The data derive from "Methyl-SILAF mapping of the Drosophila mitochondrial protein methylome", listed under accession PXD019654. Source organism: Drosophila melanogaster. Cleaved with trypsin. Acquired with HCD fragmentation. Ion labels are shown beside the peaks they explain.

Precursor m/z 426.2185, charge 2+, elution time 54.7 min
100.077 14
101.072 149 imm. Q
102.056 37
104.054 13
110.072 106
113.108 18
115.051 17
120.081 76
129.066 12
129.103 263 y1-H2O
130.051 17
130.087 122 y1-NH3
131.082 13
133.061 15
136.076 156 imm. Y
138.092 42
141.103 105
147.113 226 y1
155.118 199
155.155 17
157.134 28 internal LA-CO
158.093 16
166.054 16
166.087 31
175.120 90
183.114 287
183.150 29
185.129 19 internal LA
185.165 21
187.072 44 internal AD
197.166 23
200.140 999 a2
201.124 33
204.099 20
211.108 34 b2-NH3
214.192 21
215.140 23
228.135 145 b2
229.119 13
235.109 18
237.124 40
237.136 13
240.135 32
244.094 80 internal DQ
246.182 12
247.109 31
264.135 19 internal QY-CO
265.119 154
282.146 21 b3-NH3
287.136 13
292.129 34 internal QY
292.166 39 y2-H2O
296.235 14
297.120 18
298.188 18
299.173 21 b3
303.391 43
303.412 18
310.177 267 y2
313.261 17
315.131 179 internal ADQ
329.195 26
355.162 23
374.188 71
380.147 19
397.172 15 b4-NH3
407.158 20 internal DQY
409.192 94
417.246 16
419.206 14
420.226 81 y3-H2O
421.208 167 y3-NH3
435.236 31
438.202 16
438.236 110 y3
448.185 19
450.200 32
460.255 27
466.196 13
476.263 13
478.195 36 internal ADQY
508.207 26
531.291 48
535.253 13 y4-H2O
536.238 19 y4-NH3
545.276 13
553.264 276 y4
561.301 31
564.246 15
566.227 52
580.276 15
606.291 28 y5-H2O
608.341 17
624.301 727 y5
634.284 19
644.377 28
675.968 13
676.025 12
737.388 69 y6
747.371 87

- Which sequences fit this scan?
  NLADQYK [0.99]

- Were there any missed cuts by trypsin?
  Missed sites: 0.

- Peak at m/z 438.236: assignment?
  Ion: y3. m/z: 438.236. Corresponds to the last 3 residues (QYK), charge 1+.

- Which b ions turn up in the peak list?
  b2 and b3.

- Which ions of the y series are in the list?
  y1, y2, y3, y4, y5 and y6.